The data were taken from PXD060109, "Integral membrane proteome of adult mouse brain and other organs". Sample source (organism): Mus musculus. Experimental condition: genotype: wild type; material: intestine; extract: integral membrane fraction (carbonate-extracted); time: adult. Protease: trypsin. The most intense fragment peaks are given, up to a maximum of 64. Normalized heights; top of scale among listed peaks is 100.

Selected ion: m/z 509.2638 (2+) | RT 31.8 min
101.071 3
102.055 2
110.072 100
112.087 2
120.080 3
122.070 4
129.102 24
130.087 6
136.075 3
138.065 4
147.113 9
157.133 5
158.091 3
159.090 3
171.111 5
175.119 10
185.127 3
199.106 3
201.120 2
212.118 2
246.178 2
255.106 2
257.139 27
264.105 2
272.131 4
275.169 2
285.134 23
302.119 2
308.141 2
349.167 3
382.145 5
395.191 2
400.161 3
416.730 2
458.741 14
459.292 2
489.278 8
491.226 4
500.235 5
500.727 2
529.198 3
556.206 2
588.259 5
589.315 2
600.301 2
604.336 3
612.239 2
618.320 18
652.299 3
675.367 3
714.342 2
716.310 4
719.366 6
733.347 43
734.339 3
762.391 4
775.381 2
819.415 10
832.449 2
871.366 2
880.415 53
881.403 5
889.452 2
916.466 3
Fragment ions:
mz,ion
147.113,y1
275.169,y2
459.292,y4
675.367,y6
762.391,y7
819.415,y8
916.466,y9
458.741,y9^2
199.106,b2
129.102,y1-H2O
130.087,y1-NH3
171.111,a2
101.071,imm Q
102.055,imm E
First choice: TPGSSELAQK
Match probability: 90%
Error: -0.8 ppm | Share of listed intensity explained: 18% | Bonds covered: 7 of 9 | Protein: Arylacetamide deacetylase (Aadac, Q99PG0) | Residues: 300-309 | Termini: one end was not made by the enzyme